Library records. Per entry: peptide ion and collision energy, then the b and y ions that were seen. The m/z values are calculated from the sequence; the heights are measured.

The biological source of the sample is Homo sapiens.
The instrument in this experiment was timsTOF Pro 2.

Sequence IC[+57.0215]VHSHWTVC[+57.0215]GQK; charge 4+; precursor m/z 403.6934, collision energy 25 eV
{367.674, 100} b6++
{492.223, 91} y4
{692.340, 60} y6
{510.249, 39} b4
{733.327, 38} b12++
{597.281, 35} b5

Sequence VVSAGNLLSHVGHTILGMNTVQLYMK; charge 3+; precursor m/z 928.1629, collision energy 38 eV
{1213.638, 100} y22++
{799.954, 83} b16++
{686.870, 80} b14++
{902.976, 71} y16++
{1297.664, 50} y11
{1249.156, 43} y23++
{682.359, 42} y5
{1071.564, 36} y19++
{1184.580, 28} y10
{1127.559, 21} y9

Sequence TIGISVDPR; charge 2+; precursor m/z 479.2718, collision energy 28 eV
{743.405, 100} y7
{272.172, 80} y2
{573.299, 63} y5
{686.383, 62} y6
{272.160, 47} b3
{686.372, 40} b7
{215.139, 36} b2
{486.267, 36} y4
{856.489, 24} y8

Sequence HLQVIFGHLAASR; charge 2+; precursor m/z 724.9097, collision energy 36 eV
{1070.611, 100} y10
{591.361, 71} b5
{404.225, 66} y4
{1311.753, 65} y12
{478.277, 61} b4
{251.150, 61} b2
{1045.594, 56} b9
{1198.669, 51} y11
{654.368, 49} y6
{858.458, 47} y8
{517.309, 42} y5
{379.209, 40} b3
{711.390, 35} y7
{971.542, 31} y9

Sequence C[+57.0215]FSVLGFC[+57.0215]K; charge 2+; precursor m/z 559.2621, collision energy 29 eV
{810.418, 100} y7
{624.317, 72} y5
{511.233, 72} y4
{957.486, 61} y8
{723.386, 60} y6
{454.212, 50} y3
{494.207, 50} b4
{395.138, 33} b3
{607.291, 30} b5
{307.143, 13} y2

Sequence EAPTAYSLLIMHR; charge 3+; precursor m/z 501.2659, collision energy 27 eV
{443.218, 100} y3
{782.471, 95} y6
{651.355, 90} y11++
{312.178, 86} y2
{556.302, 59} y4
{470.225, 58} b5
{669.386, 55} y5
{1204.651, 44} y10
{552.305, 19} y9++
{869.503, 10} y7

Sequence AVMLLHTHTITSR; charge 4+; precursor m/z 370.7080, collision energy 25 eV
{476.752, 100} y8++
{363.199, 50} y3
{815.437, 33} y7
{476.283, 27} y4
{714.389, 27} y6

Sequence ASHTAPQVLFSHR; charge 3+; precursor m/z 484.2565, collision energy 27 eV
{546.278, 100} y4
{468.220, 79} b5
{659.362, 57} y5
{347.169, 44} b7++
{693.331, 37} b7
{565.273, 36} b6
{578.317, 34} y10++
{273.643, 33} y4++
{492.275, 32} y8++
{283.140, 30} b6++
{312.178, 30} y2
{397.183, 30} b4
{453.246, 29} b9++
{792.400, 28} b8
{399.210, 27} y3
{886.489, 24} y7
{758.431, 17} y6
{905.484, 8} b9

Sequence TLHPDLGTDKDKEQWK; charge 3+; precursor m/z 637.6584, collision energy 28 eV
{674.349, 100} y11++
{677.362, 98} b6
{590.293, 96} y4
{481.259, 86} y7++
{352.198, 78} b3
{848.918, 78} y14++
{780.389, 70} y13++
{833.415, 47} y6
{950.458, 40} b9
{1076.537, 34} y8
{1234.606, 24} y10

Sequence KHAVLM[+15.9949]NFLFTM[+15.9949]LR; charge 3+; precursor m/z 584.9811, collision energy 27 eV
{683.354, 100} y5
{479.252, 94} b8++
{266.161, 64} b2
{609.329, 57} b10++
{810.429, 53} b7
{943.507, 53} y7
{536.286, 47} y4
{796.439, 35} y6
{957.497, 27} b8
{405.718, 24} b7++
{1057.550, 21} y8
{535.794, 20} b9++
{1624.834, 5} y13

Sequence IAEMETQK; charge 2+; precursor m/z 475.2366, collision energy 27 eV
{376.219, 100} y3
{765.345, 73} y6
{275.171, 72} y2
{505.262, 60} y4
{836.382, 47} y7
{636.302, 42} y5

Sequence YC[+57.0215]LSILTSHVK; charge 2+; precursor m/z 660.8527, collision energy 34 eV
{997.604, 100} y9
{884.520, 80} y8
{524.217, 76} b4
{1157.635, 74} y10
{684.404, 60} y6
{571.320, 54} y5
{437.185, 47} b3
{324.101, 39} b2
{637.301, 39} b5
{470.272, 37} y4
{797.488, 27} y7
{851.433, 23} b7
{750.385, 12} b6